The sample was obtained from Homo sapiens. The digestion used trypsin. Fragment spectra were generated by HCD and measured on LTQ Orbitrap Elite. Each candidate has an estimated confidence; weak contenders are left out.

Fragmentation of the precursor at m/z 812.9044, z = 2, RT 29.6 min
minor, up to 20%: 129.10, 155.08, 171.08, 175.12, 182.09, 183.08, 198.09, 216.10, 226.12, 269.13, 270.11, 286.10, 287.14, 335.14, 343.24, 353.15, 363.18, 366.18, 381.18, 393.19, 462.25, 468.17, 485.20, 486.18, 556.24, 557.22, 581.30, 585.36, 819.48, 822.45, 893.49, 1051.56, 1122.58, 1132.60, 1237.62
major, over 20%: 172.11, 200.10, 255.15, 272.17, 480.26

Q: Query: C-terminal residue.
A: Valine, i.e. V.

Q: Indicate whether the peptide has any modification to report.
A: No, none.

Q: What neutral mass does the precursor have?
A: 1623.794 Da [(m/z − 1.00728) × 2].

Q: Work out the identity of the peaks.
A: 480.26 [y4] | 255.15 [y2] | 200.10 [b2] | 172.11 [a2] | 581.30 [y5] | 363.18 [internal-PQH] | 226.12 [internal-PQ] | 822.45 [y8] | 1051.56 [y11] | 485.20 [b5-18] | 486.18 [b5-17] | 183.08 [b2-17] | 893.49 [y9] | 462.25 [y4-18] | 270.11 [b3-17] | 182.09 [b2-18] | 366.18 [y3-17] | 557.22 [b6-17] | 287.14 [b3] | 556.24 [b6-18] | 269.13 [b3-18] | 1237.62 [y13]

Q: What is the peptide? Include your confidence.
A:
- QASTDAGTAGALTPQHV, confident, 99%

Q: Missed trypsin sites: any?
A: None.

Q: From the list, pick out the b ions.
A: b2 and b3.

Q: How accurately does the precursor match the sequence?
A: The calculated value is m/z 812.8999, and the resulting error is +5.5 ppm.

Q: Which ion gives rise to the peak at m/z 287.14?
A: m/z 287.14 is b3: the first 3 residues (QAS), charge 1+.